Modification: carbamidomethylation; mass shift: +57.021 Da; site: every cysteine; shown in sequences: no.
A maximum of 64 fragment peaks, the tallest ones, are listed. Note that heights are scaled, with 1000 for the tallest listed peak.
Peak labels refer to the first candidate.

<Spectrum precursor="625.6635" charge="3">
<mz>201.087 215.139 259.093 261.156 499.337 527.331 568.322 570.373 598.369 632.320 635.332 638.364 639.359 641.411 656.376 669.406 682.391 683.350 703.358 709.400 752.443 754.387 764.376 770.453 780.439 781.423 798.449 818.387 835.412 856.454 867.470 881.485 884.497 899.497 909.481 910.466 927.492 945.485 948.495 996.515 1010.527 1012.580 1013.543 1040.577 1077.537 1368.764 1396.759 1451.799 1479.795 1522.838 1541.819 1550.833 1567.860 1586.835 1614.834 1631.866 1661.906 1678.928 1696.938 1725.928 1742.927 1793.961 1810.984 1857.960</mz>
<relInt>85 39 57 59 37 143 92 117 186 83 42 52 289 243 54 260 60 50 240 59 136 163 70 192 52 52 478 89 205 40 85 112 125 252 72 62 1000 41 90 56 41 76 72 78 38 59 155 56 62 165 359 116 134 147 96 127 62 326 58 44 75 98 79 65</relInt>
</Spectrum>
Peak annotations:
261.156 y2 +KN
635.332 y5 +RM[+15.9949]A
764.376 y6 +E
835.412 y7 +A
948.495 y8 +I
1077.537 y9 +E
527.331 b4
598.369 b5 +A
669.406 b6 +A
798.449 b7 +E
927.492 b8 +E
1040.577 b9 +I
1396.759 b12 +AER
1614.834 b14 +M[+15.9949]A
1742.927 b15 +K
818.387 y7-NH3
884.497 y8-CH4SO
1013.543 y9-CH4SO
780.439 b7-H2O
781.423 b7-NH3
909.481 b8-H2O
910.466 b8-NH3
1479.795 b13-CH4SO
1550.833 b14-CH4SO
1678.928 b15-CH4SO
499.337 a4
570.373 a5
641.411 a6
770.453 a7
899.497 a8
1012.580 a9
1368.764 a12
1586.835 a14
201.087 int EA
259.093 int EE
Proposed peptide: RKIEAAEEIAERM[+15.9949]AKN
Estimated confidence: 0.99
Mods: oxidation on M13
Molecular formula: C77H135N25O27S
Calculated mass: 1873.9680 Da
Mass error: +0.4 ppm
Matched intensity: 64%
Bonds covered: 11 of 15
Protein match: Mitochondrial prohibitin complex protein 1 (phb-1, Q9BKU4)
Measured neutral mass: 1873.969 Da
Peptide ends: one end was not made by the enzyme
Residues whose order the peaks leave open: R1-E4, M13-A14

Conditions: The sample was prepared from Caenorhabditis elegans. Sample details: strain: syp-4::ha(ie29); gfp::cosa-1(meIs8); genotype: HA-tagged SYP-4, GFP-tagged COSA-1; material: meiotic nuclei from germline; time: young adult (48 hours after L1); medium: peptone-enriched nematode growth medium with E. coli OP50; treatment: bait: anti-HA antibody (SYP-4::HA); extract: anti-HA immunoprecipitation, in-gel digestion. Protein digestion was performed with chymotrypsin.